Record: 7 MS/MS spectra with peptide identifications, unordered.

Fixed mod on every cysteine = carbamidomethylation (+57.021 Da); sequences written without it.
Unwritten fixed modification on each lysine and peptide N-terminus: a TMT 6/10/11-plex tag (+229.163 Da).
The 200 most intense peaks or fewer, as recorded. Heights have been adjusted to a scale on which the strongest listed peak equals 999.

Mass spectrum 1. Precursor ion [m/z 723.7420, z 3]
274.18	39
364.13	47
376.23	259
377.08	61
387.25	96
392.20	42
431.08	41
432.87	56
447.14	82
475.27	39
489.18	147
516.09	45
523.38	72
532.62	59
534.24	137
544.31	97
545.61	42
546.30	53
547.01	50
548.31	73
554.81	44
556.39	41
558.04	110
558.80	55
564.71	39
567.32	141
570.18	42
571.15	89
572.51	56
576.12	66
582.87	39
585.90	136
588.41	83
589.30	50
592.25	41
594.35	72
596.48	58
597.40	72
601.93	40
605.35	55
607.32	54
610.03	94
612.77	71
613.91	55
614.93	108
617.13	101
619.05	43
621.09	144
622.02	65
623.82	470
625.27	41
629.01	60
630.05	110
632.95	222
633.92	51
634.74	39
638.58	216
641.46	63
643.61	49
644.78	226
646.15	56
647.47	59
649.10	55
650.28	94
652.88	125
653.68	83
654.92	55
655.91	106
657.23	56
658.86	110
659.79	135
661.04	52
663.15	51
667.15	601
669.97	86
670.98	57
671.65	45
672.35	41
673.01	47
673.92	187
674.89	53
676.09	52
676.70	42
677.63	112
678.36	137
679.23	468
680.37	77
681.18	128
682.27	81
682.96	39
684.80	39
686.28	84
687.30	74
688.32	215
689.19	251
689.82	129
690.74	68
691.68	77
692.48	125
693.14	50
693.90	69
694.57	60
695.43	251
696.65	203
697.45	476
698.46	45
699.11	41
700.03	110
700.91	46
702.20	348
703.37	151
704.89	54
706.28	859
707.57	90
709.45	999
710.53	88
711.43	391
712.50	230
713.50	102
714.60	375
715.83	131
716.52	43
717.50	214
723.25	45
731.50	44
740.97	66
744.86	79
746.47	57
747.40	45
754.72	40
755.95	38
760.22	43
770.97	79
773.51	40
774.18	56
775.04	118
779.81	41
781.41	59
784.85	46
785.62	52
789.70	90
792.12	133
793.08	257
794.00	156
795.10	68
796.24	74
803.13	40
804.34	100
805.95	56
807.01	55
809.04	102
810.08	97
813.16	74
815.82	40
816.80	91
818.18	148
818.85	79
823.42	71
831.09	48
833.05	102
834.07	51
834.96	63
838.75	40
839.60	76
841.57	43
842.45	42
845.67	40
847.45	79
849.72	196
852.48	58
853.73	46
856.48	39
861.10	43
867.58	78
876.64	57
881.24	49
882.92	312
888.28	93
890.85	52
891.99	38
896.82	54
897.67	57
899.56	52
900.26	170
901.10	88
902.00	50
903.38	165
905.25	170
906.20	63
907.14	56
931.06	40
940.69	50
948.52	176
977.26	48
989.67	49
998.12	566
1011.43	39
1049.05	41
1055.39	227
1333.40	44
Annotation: 274.18 y2, 387.25 y3, 534.24 y4, 588.41 b4, 623.82 b10-H2O++, 632.95 b10++, 678.36 y6, 775.04 b13++, 948.52 b16++, 998.12 b17++
Top candidate: SAAEYLLSSLINGSFLVR
Probability correct: 90%
Chemical formula: C96[13C]4H162N23[15N]O29; Error: -0.1 ppm; Neutral mass: 2168.204 Da

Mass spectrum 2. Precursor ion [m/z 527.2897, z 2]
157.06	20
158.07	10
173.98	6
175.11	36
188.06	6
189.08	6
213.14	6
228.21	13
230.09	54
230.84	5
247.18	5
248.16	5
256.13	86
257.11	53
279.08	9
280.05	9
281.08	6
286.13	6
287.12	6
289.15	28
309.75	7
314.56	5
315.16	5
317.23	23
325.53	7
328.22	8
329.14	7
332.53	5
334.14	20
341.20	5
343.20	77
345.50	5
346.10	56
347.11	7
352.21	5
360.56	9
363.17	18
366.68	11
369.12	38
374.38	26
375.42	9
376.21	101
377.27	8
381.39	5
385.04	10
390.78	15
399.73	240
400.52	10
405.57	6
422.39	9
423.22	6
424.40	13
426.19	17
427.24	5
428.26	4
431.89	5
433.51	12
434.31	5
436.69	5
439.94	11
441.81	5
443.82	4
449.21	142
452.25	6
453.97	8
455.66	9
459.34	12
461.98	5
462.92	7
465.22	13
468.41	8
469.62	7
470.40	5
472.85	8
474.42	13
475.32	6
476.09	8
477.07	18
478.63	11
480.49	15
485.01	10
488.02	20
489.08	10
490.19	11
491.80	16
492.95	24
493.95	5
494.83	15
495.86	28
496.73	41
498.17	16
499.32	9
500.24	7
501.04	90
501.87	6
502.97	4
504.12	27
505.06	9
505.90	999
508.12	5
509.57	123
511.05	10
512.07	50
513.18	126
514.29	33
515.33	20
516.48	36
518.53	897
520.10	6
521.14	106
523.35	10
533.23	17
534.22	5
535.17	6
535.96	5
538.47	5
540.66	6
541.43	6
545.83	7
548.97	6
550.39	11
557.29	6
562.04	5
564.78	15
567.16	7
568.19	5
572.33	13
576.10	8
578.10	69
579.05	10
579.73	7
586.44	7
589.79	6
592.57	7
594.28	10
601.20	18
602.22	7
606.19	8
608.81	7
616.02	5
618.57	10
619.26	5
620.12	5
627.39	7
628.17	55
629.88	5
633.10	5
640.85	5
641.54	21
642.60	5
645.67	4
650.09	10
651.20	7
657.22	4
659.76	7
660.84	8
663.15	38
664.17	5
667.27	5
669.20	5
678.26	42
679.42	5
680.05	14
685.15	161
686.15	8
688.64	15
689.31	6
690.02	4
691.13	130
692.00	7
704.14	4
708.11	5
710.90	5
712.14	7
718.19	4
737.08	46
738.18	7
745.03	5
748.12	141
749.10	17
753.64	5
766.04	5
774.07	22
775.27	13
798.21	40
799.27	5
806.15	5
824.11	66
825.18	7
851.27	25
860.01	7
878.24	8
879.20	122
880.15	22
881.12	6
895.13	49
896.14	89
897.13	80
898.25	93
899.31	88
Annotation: 346.10 a2, 369.12 y7++, 518.53 precursor-H2O++, 521.14 b3, 578.10 b4, 579.05 b4 13C, 691.13 b5, 692.00 b5 13C, 737.08 y7, 738.18 y7 13C, 748.12 b6, 749.10 b6 13C, 851.27 a7, 879.20 b7, 880.15 b7 13C
Top candidate: SGFGIGMR
Probability correct: 99%
Chemical formula: C43[13C]4H77N12[15N]O12S; Error: +0.8 ppm; Neutral mass: 1052.565 Da

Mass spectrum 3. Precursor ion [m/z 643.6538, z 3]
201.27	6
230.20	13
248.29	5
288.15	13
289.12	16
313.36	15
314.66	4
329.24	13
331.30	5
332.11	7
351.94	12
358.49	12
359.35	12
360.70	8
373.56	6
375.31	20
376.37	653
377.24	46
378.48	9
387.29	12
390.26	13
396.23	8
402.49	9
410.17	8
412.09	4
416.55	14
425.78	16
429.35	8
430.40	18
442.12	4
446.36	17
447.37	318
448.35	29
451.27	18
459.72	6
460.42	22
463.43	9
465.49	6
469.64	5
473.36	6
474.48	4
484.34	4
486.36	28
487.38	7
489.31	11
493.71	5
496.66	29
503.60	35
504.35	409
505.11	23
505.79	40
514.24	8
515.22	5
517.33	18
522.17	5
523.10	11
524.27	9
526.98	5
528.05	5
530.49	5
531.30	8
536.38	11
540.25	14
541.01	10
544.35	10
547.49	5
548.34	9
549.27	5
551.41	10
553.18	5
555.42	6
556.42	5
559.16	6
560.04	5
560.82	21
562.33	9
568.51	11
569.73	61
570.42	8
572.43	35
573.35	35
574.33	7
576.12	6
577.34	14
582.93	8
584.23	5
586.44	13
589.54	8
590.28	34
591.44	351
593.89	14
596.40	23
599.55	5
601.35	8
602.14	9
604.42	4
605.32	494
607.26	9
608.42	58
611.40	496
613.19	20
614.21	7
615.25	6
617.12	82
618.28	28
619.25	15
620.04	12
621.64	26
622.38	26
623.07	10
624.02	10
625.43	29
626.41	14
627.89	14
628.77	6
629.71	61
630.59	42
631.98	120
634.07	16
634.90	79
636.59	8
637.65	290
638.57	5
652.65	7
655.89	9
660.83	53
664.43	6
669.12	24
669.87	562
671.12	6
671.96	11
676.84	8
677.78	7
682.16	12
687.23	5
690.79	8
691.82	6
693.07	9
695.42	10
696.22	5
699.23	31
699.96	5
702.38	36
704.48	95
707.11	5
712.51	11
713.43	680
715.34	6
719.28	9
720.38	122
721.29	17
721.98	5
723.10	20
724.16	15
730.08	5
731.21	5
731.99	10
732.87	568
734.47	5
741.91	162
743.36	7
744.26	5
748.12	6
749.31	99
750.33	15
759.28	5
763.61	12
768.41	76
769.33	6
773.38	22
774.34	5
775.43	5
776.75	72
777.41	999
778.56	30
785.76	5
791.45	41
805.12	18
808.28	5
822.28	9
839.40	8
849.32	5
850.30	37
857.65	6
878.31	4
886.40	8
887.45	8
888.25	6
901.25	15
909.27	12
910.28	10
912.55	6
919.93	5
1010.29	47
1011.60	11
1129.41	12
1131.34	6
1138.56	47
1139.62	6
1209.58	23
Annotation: 376.37 y1, 377.24 y1 13C, 447.37 y2, 448.35 y2 13C, 460.42 y7++, 486.36 y3-H2O, 487.38 y3-H2O 13C, 504.35 y3, 505.79 b7++, 560.82 b8-H2O++, 569.73 b8++, 591.44 y4, 596.40 b9-H2O++, 605.32 b9++, 637.65 precursor-H2O+++, 660.83 b10-H2O++, 669.87 b10++, 702.38 y5-H2O, 704.48 b11-H2O++, 713.43 b11++, 720.38 y5, 721.29 y5 13C, 732.87 b12-H2O++, 749.31 b5, 750.33 b5 13C, 768.41 b13-H2O++, 773.38 y6-H2O, 774.34 y6-H2O 13C, 777.41 b13++, 791.45 y6, 850.30 b6, 1010.29 b7, 1138.56 b8, 1139.62 b8 13C, 1209.58 b9
Top candidate: EASTMTCQAESGAK
Probability correct: 99%
Chemical formula: C72[13C]8H135N19[15N]2O29S2; Error: +0.6 ppm; Neutral mass: 1927.940 Da

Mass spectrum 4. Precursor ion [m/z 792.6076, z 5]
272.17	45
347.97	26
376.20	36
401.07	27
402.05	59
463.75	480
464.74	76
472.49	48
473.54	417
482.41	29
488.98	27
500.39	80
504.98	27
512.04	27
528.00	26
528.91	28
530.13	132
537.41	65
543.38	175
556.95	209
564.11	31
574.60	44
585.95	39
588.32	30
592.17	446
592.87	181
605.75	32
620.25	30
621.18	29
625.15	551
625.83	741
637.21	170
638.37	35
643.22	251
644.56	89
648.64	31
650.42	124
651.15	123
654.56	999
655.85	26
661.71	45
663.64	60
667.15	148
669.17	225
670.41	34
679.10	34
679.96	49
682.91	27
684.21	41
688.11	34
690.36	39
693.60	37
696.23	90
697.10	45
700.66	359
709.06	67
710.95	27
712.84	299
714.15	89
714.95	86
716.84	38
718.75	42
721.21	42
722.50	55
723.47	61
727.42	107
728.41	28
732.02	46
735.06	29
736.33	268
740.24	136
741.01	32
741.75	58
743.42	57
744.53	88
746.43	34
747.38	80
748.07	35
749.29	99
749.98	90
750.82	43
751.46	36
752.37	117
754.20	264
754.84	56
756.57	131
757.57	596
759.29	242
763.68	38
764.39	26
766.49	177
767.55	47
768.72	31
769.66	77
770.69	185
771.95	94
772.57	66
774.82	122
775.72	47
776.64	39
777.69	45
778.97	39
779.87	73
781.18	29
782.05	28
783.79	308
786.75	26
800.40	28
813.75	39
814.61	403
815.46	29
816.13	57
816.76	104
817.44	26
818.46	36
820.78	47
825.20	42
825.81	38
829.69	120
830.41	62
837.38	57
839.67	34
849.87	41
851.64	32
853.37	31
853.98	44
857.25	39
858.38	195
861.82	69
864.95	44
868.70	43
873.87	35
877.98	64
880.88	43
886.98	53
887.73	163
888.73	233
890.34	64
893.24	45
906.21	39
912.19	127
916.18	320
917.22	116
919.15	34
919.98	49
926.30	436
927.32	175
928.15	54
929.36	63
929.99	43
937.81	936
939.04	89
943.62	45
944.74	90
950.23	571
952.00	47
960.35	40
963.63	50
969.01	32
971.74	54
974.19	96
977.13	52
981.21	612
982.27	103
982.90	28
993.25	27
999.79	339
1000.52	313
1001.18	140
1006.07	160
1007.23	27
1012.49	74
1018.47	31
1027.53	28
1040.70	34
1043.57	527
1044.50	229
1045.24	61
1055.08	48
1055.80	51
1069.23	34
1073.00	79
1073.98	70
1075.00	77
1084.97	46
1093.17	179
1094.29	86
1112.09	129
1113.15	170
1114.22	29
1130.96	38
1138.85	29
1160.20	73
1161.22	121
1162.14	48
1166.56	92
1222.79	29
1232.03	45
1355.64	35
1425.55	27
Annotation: 272.17 y2, 463.75 y8++, 473.54 b5++, 530.13 y4, 556.95 y10++, 588.32 b4, 643.22 y5, 650.42 b9++, 749.98 b12++, 756.57 y14++, 814.61 b13++, 926.30 y8, 927.32 y8 13C, 937.81 b15++, 981.21 b16++, 999.79 y18++, 1043.57 y19++, 1093.17 y20++, 1166.56 y21++
Top candidate: SATVKPGTVGAAEFVSPCETGDNIGEPSVLEEPR
Probability correct: 90%
Chemical formula: C165[13C]8H278N42[15N]2O59S; Error: -0.5 ppm; Neutral mass: 3958.002 Da

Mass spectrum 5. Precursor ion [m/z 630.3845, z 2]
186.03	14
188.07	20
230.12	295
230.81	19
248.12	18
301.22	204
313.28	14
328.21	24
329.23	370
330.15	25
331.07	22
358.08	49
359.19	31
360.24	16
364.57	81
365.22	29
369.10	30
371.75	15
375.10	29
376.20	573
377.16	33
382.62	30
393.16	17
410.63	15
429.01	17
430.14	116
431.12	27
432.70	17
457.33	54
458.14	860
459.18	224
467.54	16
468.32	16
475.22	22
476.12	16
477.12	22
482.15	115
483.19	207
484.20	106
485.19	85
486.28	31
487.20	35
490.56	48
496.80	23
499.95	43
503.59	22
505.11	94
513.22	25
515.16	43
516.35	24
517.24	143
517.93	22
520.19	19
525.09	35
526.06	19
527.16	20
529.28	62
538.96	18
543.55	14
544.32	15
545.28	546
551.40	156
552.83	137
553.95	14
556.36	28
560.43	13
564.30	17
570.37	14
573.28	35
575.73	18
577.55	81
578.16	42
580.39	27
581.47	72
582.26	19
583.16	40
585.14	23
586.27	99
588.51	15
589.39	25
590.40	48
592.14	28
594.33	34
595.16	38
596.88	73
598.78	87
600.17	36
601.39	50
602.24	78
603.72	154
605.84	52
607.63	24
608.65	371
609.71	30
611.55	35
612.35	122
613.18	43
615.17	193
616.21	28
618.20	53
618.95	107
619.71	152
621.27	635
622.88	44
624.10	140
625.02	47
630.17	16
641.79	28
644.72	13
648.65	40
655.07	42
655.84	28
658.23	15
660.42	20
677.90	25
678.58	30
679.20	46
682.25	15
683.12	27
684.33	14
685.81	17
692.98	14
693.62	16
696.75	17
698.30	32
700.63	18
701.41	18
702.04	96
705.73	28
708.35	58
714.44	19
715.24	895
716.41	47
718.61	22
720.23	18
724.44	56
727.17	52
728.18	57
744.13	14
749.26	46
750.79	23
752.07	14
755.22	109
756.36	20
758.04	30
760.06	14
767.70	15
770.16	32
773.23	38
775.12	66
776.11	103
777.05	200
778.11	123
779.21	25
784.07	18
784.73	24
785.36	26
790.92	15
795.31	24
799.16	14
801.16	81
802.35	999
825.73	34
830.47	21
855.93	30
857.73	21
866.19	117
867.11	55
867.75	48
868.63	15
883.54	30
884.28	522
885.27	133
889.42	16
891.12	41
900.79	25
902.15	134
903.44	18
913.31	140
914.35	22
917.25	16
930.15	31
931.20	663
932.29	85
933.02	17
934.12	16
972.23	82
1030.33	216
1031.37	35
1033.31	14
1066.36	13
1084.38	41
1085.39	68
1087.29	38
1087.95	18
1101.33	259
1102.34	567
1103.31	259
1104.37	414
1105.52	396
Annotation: 301.22 a1, 329.23 b1, 376.20 y1, 377.16 y1 13C, 430.14 a2, 458.14 b2, 459.18 b2 13C, 505.11 y2, 517.24 a3, 527.16 b3-H2O, 545.28 b3, 618.20 y3, 621.27 precursor-H2O++, 624.10 b4-H2O, 625.02 b4-H2O 13C, 715.24 y4, 716.41 y4 13C, 755.22 b5, 756.36 b5 13C, 802.35 y5, 884.28 b6, 885.27 b6 13C, 913.31 y6-H2O, 931.20 y6, 932.29 y6 13C
Top candidate: VESPLEK
Probability correct: 95%
Chemical formula: C51[13C]8H100N10[15N]2O17; Error: +0.5 ppm; Neutral mass: 1258.754 Da

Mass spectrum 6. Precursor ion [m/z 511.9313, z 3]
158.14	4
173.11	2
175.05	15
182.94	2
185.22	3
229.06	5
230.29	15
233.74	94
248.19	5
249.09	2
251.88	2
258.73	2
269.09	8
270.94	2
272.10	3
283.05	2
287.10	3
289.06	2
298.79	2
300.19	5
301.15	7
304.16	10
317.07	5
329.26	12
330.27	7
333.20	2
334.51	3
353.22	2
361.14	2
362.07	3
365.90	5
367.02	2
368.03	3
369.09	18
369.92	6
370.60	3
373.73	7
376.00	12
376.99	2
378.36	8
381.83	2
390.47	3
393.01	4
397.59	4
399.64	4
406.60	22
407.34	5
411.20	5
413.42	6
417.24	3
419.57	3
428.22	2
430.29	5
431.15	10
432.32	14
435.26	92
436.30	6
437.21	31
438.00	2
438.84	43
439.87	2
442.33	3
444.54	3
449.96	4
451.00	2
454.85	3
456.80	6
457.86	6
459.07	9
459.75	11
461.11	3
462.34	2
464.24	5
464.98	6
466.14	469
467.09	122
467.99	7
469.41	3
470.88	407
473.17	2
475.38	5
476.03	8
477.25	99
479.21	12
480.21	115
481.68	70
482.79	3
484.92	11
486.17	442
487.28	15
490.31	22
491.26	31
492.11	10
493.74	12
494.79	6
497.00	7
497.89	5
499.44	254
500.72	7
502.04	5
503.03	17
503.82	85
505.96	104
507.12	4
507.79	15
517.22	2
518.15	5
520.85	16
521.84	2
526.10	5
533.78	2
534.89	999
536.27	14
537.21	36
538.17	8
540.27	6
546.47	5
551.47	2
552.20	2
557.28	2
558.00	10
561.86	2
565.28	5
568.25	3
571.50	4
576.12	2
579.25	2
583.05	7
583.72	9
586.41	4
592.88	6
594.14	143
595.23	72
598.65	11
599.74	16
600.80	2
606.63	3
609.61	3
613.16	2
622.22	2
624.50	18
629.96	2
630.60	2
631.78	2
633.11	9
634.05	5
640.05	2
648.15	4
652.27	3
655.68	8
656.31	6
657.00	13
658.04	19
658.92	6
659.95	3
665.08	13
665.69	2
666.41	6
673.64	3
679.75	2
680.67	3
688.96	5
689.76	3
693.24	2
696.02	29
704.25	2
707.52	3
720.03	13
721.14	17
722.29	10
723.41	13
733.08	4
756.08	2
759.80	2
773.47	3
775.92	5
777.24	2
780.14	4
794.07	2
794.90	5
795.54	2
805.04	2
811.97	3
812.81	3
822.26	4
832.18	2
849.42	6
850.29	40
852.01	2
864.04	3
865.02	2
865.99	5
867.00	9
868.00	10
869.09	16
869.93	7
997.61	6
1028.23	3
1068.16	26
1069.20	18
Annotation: 233.74 y4++, 406.60 b7++, 435.26 b8++, 438.84 y10++, 466.14 y4, 470.88 b9++, 486.17 b3-H2O, 487.28 b3-H2O 13C, 490.31 b10-H2O++, 499.44 b10++, 503.82 b3, 505.96 precursor-H2O+++, 534.89 b11++, 537.21 y5, 538.17 y5 13C, 594.14 y6, 595.23 y6 13C, 1068.16 b11, 1069.20 b11 13C
Top candidate: GGCPGPGGAGAPPPR
Probability correct: 99%
Chemical formula: C62[13C]4H105N20[15N]O19S; Error: -0.0 ppm; Neutral mass: 1532.772 Da

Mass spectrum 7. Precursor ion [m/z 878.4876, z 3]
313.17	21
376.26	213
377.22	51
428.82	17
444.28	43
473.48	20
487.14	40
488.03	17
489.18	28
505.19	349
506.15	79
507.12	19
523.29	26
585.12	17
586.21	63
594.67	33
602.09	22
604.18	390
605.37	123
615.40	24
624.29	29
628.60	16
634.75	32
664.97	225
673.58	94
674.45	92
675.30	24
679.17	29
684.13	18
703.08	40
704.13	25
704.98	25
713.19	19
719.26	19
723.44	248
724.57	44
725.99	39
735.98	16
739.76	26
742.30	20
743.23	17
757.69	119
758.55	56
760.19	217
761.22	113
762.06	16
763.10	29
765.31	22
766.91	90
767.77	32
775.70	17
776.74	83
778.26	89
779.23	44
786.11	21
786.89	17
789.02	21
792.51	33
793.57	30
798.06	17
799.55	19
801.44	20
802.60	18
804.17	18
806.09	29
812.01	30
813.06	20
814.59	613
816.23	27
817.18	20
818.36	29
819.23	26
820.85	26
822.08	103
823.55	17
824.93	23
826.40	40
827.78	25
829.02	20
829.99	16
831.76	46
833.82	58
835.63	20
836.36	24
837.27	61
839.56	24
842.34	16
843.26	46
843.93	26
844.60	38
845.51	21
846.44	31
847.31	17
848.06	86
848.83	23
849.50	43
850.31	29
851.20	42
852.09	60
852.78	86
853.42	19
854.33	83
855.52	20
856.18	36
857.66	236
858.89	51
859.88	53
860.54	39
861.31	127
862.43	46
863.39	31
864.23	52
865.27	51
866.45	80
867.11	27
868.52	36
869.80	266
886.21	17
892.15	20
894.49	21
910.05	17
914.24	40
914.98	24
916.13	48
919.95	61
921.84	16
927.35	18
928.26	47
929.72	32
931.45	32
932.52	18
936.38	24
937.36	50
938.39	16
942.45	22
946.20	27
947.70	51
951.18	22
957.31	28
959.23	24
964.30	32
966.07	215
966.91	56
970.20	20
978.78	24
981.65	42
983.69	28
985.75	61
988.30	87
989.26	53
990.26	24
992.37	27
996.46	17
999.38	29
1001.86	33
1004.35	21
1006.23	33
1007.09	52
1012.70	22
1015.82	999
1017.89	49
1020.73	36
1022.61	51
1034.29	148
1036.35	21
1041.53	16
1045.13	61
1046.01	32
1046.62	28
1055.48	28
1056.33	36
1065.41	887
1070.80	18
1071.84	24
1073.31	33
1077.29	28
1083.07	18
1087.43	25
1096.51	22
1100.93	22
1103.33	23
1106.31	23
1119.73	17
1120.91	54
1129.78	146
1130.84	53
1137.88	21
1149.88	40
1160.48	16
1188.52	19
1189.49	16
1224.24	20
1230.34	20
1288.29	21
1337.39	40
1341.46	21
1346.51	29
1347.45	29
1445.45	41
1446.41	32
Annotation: 376.26 y1, 377.22 y1 13C, 505.19 y2, 506.15 y2 13C, 604.18 y3, 605.37 y3 13C, 664.97 b11-H2O++, 673.58 b11++, 723.44 b12++, 757.69 b13-H2O++, 760.19 y5 or b5-H2O, 766.91 b13++, 778.26 b5, 779.23 b5 13C, 814.59 b14-H2O++, 966.07 b17++, 988.30 y7, 989.26 y7 13C, 1015.82 b18++, 1065.41 b19++, 1129.78 b20++, 1346.51 b11, 1347.45 b11 13C
Top candidate: TLSSCPAVDSVVSLLDGVVEK
Probability correct: 99%
Chemical formula: C109[13C]8H199N25[15N]2O38S; Error: +0.4 ppm; Neutral mass: 2632.441 Da

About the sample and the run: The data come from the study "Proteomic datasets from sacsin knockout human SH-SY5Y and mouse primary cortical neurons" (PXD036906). The sample originates from Mus musculus. Proteolysis was carried out with trypsin. Fragmentation type: CID. The fragment scans are low resolution (about ±0.5 m/z).